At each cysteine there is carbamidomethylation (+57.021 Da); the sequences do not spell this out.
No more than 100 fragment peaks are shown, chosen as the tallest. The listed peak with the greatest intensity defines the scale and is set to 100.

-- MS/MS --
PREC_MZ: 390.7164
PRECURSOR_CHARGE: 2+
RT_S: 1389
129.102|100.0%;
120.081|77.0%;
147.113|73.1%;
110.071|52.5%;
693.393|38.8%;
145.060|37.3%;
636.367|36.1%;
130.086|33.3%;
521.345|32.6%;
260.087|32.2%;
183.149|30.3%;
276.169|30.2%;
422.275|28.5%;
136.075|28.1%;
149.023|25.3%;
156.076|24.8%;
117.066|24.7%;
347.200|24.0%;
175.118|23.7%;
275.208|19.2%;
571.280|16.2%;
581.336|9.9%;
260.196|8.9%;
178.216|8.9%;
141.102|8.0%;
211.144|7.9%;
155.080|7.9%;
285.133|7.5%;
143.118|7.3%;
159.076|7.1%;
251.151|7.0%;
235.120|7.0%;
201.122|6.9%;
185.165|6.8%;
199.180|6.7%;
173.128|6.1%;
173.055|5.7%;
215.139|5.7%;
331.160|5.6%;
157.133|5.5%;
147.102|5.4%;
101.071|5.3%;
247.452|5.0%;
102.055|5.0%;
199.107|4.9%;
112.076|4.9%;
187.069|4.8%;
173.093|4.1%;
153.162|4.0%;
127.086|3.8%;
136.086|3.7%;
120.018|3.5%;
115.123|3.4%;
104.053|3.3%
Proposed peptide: SGDVFKK
Probability correct: 0.99
Competing matches: none
Molecular formula: C35H57N9O11; Calculated monoisotopic mass: 779.4178 Da; Explained intensity: 60%; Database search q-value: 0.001; Specificity: one end was not made by the enzyme
Fragment matches:
117.07  a2+
120.08  immonium F
129.10  y1-H2O+
130.09  y1-NH3+
145.06  b2+
147.11  y1+
173.06  internal-GD
260.09  b3+
275.21  y2+
276.17  internal-FK
347.20  y6++
422.28  y3+
521.35  y4+
636.37  y5+
693.39  y6+

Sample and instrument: Conditions of this sample: run type: standard; material: synthetic tryptic peptide pool. Precursors were fragmented using HCD; instrument: Orbitrap Fusion ETD. Source: synthetic peptides.